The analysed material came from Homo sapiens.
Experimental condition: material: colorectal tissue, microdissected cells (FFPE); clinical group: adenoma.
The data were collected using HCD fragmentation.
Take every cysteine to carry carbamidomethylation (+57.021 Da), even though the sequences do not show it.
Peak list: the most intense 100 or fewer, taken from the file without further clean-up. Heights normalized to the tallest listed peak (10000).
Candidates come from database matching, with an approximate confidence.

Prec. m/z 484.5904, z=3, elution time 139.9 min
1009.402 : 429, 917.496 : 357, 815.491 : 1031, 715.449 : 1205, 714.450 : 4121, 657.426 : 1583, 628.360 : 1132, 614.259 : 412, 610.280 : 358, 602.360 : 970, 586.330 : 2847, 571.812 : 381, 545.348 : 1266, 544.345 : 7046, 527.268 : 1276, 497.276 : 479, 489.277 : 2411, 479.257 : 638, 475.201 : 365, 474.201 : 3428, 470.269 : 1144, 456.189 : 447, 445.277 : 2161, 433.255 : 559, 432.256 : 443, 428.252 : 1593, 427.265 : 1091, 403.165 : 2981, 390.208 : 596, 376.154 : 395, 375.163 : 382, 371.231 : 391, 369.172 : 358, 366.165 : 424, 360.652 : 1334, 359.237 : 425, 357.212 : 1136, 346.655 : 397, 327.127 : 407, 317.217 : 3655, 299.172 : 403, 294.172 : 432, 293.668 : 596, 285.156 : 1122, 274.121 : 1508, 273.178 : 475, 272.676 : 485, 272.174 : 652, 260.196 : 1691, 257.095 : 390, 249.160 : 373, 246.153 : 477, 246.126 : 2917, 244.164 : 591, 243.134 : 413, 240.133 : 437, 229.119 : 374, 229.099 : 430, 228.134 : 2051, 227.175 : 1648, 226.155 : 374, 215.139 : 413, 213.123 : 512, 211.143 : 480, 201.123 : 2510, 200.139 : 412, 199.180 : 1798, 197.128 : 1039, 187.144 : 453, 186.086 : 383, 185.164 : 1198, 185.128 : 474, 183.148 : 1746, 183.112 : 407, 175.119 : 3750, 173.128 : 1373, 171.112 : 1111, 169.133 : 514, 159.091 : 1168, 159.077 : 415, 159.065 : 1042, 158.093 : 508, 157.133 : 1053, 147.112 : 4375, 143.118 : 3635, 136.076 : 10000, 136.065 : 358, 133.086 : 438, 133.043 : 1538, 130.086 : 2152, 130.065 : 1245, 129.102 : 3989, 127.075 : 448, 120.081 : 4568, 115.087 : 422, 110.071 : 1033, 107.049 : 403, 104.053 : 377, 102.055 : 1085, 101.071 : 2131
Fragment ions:
147.112,y1
260.196,y2
317.217,y3
445.277,y4
544.345,y5
657.426,y6
714.450,y7
815.491,y8
274.121,b2
403.165,b3
474.201,b4
129.102,y1-H2O
130.086,y1-NH3
427.265,y4-H2O
428.252,y4-NH3
456.189,b4-H2O
133.043,a1
246.126,a2
143.118,internal-GI-CO
158.093,internal-QG-CO
159.077,internal-TG
171.112,internal-GI
186.086,internal-QG
200.139,internal-VQ-CO
215.139,internal-LE-CO
228.134,internal-VQ
243.134,internal-LE
285.156,internal-VQG
299.172,internal-QGL
101.071,Q immonium
102.055,E immonium
136.076,Y immonium
475.201,b4 M+1
545.348,y5 M+1
715.449,y7 M+1
Match: CLEAYTGIVQGLK
Confidence: 99%
Also possible: none
Elemental formula: C64H106N16O20S; Calculated mass: 1450.7490 Da; Intensity explained: 57%; Bond coverage: 11 of 12; Species: Homo sapiens; Measured neutral mass: 1450.749 Da; Order taken from the database: C1-L2